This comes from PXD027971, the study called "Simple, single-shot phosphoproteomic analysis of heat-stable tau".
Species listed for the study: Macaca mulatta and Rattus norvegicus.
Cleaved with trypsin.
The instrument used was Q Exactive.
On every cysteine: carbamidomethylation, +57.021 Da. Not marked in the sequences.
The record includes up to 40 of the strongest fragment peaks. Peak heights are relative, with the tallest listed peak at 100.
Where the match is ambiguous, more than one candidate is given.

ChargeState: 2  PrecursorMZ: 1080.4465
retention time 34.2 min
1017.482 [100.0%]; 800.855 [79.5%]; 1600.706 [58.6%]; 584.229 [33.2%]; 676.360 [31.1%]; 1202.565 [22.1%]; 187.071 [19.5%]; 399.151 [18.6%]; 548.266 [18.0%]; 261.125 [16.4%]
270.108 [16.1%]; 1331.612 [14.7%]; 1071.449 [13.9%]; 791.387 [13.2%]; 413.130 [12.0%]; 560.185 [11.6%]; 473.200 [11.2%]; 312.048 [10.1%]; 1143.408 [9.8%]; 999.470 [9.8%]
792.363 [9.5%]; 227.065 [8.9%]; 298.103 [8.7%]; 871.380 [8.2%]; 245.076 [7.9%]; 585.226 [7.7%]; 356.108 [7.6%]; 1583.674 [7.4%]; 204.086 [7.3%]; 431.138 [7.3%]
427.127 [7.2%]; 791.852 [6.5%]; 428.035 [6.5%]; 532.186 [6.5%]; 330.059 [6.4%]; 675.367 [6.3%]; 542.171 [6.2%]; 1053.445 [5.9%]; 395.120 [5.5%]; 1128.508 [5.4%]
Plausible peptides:
* EDEGEPGDEGQPEDKGSQEK (90%)
Elemental formula: C85H130N24O42
Explained intensity: 80%
From protein: Transcription elongation factor A like 6 (TCEAL6, F6V1R2)
Protein positions: 49-68
Species: Macaca mulatta
Order taken from the database: E1-D2, E3-G4, P6-D8, G10-Q11, P12-E13, G16-K20
Ions assigned: 548.266 [y5] | 676.360 [y6] | 791.387 [y7] | 1017.482 [y9] | 1202.565 [y11] | 1331.612 [y12] | 1600.706 [y15] | 800.855 [y15²⁺] | 245.076 [b2] | 431.138 [b4] | 560.185 [b5] | 1143.408 [b11] | 999.470 [y9-H2O] | 1128.508 [y10-NH3] | 1583.674 [y15-NH3] | 791.852 [y15-H2O²⁺] | 227.065 [b2-H2O] | 356.108 [b3-H2O] | 413.130 [b4-H2O] | 542.171 [b5-H2O] | 532.186 [a5] | 187.071 [EG internal] | 270.108 [PGD internal] | 399.151 [EPGD internal] | 584.229 [PGDEGQ internal]